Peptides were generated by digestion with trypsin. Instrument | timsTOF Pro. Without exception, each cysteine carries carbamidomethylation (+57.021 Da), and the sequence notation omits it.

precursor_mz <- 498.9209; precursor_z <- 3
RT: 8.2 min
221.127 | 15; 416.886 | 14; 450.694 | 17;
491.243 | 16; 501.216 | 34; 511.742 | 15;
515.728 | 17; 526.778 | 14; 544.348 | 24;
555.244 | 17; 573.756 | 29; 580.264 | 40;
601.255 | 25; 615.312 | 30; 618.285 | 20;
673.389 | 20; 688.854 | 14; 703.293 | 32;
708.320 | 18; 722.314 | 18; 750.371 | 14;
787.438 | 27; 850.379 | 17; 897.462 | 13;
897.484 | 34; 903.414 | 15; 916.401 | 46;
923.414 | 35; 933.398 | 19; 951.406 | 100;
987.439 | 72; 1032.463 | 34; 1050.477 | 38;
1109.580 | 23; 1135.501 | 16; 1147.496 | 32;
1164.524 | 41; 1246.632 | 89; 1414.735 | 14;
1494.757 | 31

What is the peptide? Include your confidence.
1. TFHGHQNEVNAIK 0.99

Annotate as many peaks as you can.
221.127 is a2; 526.778 is y9^2; 544.348 is y5; 573.756 is b10-H2O^2; 580.264 is b5; 615.312 is y11-NH3^2; 618.285 is b11^2; 673.389 is y6; 708.320 is b6; 787.438 is y7; 897.484 is y8-H2O; 923.414 is a8; 933.398 is b8-H2O; 951.406 is b8; 1032.463 is b9-H2O; 1050.477 is b9; 1109.580 is y10; 1147.496 is b10-NH3; 1164.524 is b10; 1246.632 is y11; 1494.757 is prec

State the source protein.
Uncharacterized protein (XAT740_LOCUS7258, A0A813YLC6, Adineta ricciae), residues 489 to 501; the same sequence is also encoded elsewhere (other genes: 19).

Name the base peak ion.
That's b8 at m/z 951.406, in other words the first 8 residues (TFHGHQNE), charge 1+.

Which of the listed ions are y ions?
y5, y6, y7, y9, y10 and y11.